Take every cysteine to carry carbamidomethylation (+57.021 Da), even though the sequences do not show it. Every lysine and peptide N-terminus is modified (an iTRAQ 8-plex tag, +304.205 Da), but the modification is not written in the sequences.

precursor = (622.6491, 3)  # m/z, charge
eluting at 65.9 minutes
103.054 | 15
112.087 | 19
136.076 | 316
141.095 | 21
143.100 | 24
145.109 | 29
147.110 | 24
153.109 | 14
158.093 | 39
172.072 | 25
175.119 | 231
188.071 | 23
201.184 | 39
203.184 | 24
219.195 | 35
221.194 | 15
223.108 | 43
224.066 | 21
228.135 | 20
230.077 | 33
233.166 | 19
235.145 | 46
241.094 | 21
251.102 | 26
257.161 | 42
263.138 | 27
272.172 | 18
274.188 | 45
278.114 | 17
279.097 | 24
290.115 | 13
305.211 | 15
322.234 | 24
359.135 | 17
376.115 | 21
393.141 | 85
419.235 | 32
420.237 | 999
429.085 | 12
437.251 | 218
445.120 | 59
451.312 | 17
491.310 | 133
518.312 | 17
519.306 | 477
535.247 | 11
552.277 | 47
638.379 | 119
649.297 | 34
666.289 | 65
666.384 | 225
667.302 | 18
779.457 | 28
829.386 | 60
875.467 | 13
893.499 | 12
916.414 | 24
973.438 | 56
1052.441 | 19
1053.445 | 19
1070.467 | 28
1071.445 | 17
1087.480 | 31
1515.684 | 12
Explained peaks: 175.12 (y1 +R), 274.19 (y2 +V), 437.25 (y3 +Y), 552.28 (y4 +D), 829.39 (y6 +YN), 916.41 (y7 +S), 973.44 (y8 +G), 1087.48 (y9 +N), 420.24 (b1 +D), 519.31 (b2 +V), 666.38 (b3 +F), 779.46 (b4 +L), 893.50 (b5 +N), 158.09 (y1-17), 257.16 (y2-17), 419.24 (y3-18), 535.25 (y4-17), 649.30 (y5-17), 1070.47 (y9-17), 491.31 (a2), 638.38 (a3), 172.07 (internal NG), 223.11 (internal SY-28), 228.14 (internal LN), 230.08 (internal ND), 235.15 (internal YV-28), 251.10 (internal SY), 263.14 (internal YV), 278.11 (internal YN), 279.10 (internal DY), 393.14 (internal YND), 112.09 (R-17 immonium), 136.08 (Y immonium), 305.21 (intact tag)
Candidates, best first:
#1 DVFLNGSYNDYVR	secure, 99%
PTMs: only the fixed ones
Calculated monoisotopic mass: 1864.9262 Da
Precursor error: -0.4 ppm
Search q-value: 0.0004
Neutral mass: 1864.925 Da

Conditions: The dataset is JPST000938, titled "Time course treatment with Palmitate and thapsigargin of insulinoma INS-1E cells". Biological source: Rattus rattus. Recorded for this sample: material: INS-1E insulinoma cells; strain: INS-1E. The protease here was trypsin. Precursors were fragmented using HCD; instrument: LTQ Orbitrap Velos.